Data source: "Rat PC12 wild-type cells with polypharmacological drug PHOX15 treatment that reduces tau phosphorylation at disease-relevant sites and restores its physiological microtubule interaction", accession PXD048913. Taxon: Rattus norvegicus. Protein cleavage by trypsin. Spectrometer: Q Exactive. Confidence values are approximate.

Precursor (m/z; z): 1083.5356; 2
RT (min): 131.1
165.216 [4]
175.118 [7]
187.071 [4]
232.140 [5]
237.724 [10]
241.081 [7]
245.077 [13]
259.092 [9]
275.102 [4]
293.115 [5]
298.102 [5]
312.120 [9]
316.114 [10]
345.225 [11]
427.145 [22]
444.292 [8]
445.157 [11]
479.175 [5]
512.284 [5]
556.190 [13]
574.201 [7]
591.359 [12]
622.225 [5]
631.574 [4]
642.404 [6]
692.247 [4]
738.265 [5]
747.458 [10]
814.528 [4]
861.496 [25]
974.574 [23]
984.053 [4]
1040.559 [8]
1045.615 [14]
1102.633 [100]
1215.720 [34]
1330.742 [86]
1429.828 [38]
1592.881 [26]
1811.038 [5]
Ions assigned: y1 +R (175.118); y2 +G (232.140); y3 +L (345.225); y4 +V (444.292); y5 +F (591.359); y7 +GV (747.458); y8 +N (861.496); y9 +L (974.574); y10 +A (1045.615); y11 +G (1102.633); y12 +I (1215.720); y13 +D (1330.742); y14 +V (1429.828); y15 +Y (1592.881); b2 +EE (259.092); b4 +AD (445.157); b5 +E (574.201); b2-H2O (241.081); b3-H2O (312.120); b4-H2O (427.145); b5-H2O (556.190); AD internal (187.071); DE internal (245.077); EY-H2O internal (275.102); EY internal (293.115); EAD-H2O internal (298.102); EAD internal (316.114); ADEY internal (479.175)
Assignment: EEADEYVDIGALNGVFVLGR
Conf.: very strong
Competing matches: none close
Mods: none
Chemical formula: C96H148N24O33
Explained intensity: 89%
Backbone bonds with an ion: 16 of 19
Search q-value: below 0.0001
Protein match: ATP-citrate synthase (Acly, P16638)
Precursor neutral mass: 2165.057 Da
Residues the ladder does not order: A3-D4, G14-V15